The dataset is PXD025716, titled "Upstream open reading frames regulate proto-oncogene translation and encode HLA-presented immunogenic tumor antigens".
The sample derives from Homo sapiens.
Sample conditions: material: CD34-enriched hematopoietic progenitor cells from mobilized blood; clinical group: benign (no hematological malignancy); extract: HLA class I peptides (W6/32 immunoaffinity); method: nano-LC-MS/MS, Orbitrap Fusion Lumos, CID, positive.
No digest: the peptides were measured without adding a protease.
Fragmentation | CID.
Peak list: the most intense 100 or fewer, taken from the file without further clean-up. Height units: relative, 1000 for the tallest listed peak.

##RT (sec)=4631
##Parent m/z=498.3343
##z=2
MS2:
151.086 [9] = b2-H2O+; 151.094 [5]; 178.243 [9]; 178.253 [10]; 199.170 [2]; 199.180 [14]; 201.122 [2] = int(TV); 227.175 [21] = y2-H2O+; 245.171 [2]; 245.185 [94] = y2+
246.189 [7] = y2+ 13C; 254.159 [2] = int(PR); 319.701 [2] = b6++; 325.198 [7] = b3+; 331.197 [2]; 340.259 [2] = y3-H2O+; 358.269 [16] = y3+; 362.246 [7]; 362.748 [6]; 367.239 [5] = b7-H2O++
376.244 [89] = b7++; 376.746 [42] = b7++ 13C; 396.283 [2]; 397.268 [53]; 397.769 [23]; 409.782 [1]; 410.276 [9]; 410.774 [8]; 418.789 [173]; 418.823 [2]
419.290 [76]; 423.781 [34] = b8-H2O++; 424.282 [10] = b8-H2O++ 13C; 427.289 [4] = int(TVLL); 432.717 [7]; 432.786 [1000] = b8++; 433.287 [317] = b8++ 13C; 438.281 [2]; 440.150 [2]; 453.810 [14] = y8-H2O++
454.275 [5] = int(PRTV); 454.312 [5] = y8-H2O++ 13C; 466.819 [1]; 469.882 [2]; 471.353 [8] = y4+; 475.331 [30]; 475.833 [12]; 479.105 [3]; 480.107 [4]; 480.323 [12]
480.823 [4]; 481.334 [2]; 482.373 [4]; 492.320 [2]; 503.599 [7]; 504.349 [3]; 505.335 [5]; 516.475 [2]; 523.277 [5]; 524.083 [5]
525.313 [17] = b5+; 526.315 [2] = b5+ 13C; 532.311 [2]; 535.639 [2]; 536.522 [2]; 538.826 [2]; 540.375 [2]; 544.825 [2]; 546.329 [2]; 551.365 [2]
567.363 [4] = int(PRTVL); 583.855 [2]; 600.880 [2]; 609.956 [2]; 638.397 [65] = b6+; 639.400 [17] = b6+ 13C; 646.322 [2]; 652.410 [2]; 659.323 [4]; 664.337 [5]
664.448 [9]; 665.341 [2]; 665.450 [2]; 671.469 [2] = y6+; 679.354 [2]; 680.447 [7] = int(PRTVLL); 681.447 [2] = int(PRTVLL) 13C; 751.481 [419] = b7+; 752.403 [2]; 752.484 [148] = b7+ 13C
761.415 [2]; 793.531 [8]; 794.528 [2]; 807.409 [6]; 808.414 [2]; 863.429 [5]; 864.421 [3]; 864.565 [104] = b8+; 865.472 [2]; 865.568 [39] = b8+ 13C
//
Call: APRTVLLLL (confidence 80%) or RPASLLLLL (confidence 5%)
More than one sequence is compatible with the scan.
Measured neutral mass: 994.654 Da